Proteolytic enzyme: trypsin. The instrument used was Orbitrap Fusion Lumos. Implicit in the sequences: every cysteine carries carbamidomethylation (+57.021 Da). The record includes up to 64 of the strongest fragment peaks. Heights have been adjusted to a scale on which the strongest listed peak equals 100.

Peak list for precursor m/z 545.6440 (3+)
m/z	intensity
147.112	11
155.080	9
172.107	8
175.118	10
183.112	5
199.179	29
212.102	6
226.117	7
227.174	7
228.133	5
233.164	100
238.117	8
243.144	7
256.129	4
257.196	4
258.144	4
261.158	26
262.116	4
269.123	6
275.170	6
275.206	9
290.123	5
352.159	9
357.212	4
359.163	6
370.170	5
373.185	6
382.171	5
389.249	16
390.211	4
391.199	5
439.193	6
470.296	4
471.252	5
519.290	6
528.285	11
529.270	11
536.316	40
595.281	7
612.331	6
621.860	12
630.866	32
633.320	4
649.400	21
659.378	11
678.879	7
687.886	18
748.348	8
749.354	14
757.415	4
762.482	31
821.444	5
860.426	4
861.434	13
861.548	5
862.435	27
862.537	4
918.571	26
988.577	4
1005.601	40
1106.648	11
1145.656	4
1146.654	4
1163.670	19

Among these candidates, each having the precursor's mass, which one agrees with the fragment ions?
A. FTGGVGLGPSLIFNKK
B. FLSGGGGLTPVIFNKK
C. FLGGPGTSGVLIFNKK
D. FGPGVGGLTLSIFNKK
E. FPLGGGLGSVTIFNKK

C, i.e. FLGGPGTSGVLIFNKK.

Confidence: near certain
Matched peaks: 147.112 is y1, 155.080 is int(GP), 199.179 is int(LI-CO), 212.102 is int(GGP), 227.174 is int(LI), 228.133 is int(LGG), 233.164 is a2, 238.117 is int(PGT-H2O), 243.144 is int(NK), 256.129 is int(PGT), 257.196 is y2-H2O, 261.158 is b2, 262.116 is int(FN), 269.123 is int(GGPG), 275.206 is y2, 357.212 is int(SGVL), 389.249 is y3, 390.211 is int(FNK), 519.290 is y4-NH3, 529.270 is b6, 536.316 is y4, 621.860 is y12-H2O++, 630.866 is y12++, 649.400 is y5, 659.378 is y13++, 678.879 is y14-H2O++, 687.886 is y14++, 762.482 is y6, 861.548 is y7, 918.571 is y8, 988.577 is y9-NH3, 1005.601 is y9, 1106.648 is y10, 1145.656 is y11-H2O, 1146.654 is y11-NH3, 1163.670 is y11